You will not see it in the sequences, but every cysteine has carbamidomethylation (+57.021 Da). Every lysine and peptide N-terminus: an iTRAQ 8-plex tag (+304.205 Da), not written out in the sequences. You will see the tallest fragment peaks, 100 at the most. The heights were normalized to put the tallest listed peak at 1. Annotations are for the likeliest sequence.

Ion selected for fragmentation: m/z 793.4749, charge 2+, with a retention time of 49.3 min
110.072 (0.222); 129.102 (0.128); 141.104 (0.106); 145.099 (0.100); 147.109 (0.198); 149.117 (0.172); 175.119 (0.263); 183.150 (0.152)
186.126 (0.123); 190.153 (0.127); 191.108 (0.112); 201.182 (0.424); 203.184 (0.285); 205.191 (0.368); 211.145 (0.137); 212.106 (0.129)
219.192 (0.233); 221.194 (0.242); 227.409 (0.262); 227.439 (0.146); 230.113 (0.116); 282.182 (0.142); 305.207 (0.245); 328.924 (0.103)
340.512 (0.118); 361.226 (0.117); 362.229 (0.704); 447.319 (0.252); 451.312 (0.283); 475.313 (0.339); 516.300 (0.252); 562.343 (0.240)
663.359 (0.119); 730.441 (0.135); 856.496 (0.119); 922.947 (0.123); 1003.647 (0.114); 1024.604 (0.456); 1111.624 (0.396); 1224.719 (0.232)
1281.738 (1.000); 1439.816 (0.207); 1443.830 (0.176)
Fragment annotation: {"y1": 175.12, "internal PAL": 282.18, "b1": 362.23, "a2": 447.32, "b2": 475.31, "y4": 516.30, "b3": 562.34, "b5": 730.44, "y7": 856.50, "y9": 1024.60, "y10": 1111.62, "y11": 1224.72}
Top hit: GISPALVQPLMR
ID confidence: high, 98%
PTMs: only the fixed ones; Molecular formula: C64[13C]7H124N19[15N]O18S; Precursor error: +1.5 ppm; Matched intensity: 36%; Backbone bonds with an ion: 6 of 11; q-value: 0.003; Observed mass: 1584.935 Da

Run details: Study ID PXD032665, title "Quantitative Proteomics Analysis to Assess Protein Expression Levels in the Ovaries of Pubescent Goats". The sample was prepared from Capra hircus. Sample details: strain: Anhui white goat; material: ovary; itraq mix: prepubertal and pubertal ovaries. The enzyme used for digestion was trypsin. For these measurements the instrument was Q Exactive HF.